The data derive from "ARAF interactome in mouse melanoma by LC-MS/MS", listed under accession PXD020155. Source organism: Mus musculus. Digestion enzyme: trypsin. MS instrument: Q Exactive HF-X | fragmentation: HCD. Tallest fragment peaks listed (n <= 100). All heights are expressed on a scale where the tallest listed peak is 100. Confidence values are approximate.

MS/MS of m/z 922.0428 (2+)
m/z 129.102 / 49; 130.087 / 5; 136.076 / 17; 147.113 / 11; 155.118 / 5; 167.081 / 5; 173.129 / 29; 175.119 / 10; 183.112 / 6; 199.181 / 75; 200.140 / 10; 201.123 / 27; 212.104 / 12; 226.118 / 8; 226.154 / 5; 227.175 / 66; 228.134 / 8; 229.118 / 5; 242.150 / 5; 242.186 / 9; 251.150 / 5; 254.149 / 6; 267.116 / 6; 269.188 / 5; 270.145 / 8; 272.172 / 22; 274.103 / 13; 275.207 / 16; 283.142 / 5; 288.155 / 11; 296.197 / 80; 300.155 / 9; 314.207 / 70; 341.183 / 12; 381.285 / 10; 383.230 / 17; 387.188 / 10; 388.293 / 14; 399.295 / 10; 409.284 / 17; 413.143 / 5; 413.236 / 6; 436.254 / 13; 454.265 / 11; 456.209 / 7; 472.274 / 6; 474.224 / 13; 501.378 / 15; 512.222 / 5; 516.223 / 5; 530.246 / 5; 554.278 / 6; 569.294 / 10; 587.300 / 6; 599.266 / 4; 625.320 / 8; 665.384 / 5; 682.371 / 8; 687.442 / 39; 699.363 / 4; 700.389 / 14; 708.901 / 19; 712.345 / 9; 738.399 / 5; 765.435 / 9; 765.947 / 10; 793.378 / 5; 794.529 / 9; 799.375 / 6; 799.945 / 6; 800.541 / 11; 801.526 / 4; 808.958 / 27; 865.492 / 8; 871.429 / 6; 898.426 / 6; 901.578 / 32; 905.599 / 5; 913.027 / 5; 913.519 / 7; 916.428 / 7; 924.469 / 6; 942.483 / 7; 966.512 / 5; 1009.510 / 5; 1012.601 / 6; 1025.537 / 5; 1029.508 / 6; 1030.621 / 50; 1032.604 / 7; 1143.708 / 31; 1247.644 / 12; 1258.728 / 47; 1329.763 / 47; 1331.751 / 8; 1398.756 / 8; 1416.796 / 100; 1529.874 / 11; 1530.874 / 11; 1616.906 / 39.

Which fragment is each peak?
{"y1-H2O": 129.102, "y1-NH3": 130.087, "y1": 147.113, "int(LS-CO)": 173.129, "int(LS-H2O)": 183.112, "a2": 199.181, "int(LS)": 201.123, "b2": 227.175, "int(DI)": 229.118, "int(LK)": 242.186, "int(SIS-H2O)": 270.145, "int(SAD)": 274.103, "y2": 275.207, "int(SIS)": 288.155, "b3-H2O": 296.197, "int(ADI)": 300.155, "b3": 314.207, "int(ISAD)": 387.188, "y3": 388.293, "b4-H2O": 409.284, "y4": 501.378, "y12(2+)": 665.384, "b7-H2O": 682.371, "y6": 687.442, "b7": 700.389, "y13(2+)": 708.901, "y14(2+)": 765.435, "y15-H2O(2+)": 799.945, "y15(2+)": 808.958, "y16(2+)": 865.492, "y8": 901.578, "precursor-H2O(2+)": 913.027, "precursor-NH3(2+)": 913.519, "y9-H2O": 1012.601, "y9": 1030.621, "y10": 1143.708, "y11": 1258.728, "y12": 1329.763, "y13": 1416.796, "y14": 1529.874, "y14 isotope": 1530.874, "y15": 1616.906}

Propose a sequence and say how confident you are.
ILSISADIETIGEILKK, probability 0.99

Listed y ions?
y1, y2, y3, y4, y6, y8, y9, y10, y11, y12, y13, y14, y15 and y16.

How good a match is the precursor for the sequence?
Compared with the calculated m/z (922.0430), the error amounts to -0.2 ppm.

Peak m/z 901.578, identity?
Assignment for m/z 901.578: y8, i.e. the last 8 residues (TIGEILKK), charge 1+.

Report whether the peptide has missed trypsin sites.
1, located after K16.